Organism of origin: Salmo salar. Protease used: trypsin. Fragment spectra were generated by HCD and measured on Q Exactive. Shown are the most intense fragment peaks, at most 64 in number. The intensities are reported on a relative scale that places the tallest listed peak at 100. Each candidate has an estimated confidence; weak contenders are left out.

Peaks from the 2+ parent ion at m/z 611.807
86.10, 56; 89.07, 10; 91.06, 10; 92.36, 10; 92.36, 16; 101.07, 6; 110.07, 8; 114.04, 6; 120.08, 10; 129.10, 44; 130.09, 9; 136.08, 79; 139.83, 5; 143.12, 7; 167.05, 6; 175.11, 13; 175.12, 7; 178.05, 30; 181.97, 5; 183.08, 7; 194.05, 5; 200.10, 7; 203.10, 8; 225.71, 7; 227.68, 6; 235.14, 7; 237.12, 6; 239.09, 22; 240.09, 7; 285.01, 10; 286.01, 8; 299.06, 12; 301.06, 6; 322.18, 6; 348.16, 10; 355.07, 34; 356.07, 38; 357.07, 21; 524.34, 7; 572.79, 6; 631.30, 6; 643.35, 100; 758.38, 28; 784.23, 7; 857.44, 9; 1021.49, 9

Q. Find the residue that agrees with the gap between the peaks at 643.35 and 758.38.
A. The residue matching the gap of 115.03 is aspartate (D), residue mass 115.03.

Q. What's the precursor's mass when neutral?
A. Applying (m/z − 1.00728) × 2 yields 1221.599 Da.

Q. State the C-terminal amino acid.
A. R, arginine.

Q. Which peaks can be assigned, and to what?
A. 175.12: y1 +R; 643.35: y6; 322.18: y6++; 758.38: y7 +D; 857.44: y8 +V; 203.10: b2 +TT; 348.16: b3-H2O; 175.11: a2; 136.08: imm(Y)

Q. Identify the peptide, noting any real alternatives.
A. TTYVDPVGNTR - confident

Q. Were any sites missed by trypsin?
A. No missed cleavages.